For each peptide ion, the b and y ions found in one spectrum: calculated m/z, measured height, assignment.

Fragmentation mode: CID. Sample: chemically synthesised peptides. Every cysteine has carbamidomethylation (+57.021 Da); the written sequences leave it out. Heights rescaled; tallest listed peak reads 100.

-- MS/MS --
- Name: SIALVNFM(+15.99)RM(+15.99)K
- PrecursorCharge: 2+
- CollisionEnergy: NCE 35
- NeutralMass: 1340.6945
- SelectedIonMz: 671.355
Ion m/z, Abund, ion
201.12, 16, b2+
272.16, 58, b3+
294.15, 5, y2+
385.24, 47, b4+
429.70, 3, y6++
450.25, 16, y3+
479.24, 8, y7++
484.31, 16, b5+
535.78, 29, y8++
571.30, 87, y9++
597.28, 18, y4+
598.36, 21, b6+
627.84, 8, y10++
744.35, 24, y5+
745.42, 16, b7+
858.40, 100, y6+
957.46, 53, y7+
1048.56, 13, b9+
1070.55, 11, y8+
1141.59, 11, y9+
1195.60, 13, b10+

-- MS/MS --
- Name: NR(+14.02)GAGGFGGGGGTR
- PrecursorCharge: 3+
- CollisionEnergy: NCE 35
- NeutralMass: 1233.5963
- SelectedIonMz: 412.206
Ion m/z, Abund, ion
171.60, 2, b3++
175.12, 2, y1+
224.12, 11, y5++
252.63, 27, y6++
264.14, 1, b6++
276.17, 5, y2+
281.14, 100, y7++
333.19, 22, y3+
337.67, 53, b7++
342.19, 2, b3+
354.67, 36, y8++
366.18, 66, b8++
383.19, 5, y9++
390.21, 52, y4+
394.69, 29, b9++
423.20, 25, b10++
447.23, 71, y5+
451.71, 16, b11++
470.25, 3, b5+
475.73, 3, y12++
480.23, 4, b12++
504.25, 67, y6+
527.27, 15, b6+
530.75, 6, b13++
560.78, 2, y13++
561.27, 69, y7+
674.34, 61, b7+
708.34, 1, y8+
731.36, 16, b8+
788.38, 2, b9+

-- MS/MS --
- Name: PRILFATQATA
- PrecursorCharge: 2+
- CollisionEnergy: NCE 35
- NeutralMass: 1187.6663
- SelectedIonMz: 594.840
Ion m/z, Abund, ion
191.10, 14, y2+
254.16, 14, b2+
262.14, 6, y3+
349.72, 2, b6++
367.25, 12, b3+
390.20, 12, y4+
400.24, 9, b7++
464.27, 55, b8++
480.33, 50, b4+
491.25, 75, y5+
499.79, 100, b9++
546.31, 31, y10++
550.32, 95, b10++
562.28, 17, y6+
627.40, 47, b5+
698.43, 59, b6+
709.35, 17, y7+
799.48, 45, b7+
822.44, 3, y8+
927.54, 53, b8+
935.52, 5, y9+
998.58, 77, b9+
1091.62, 5, y10+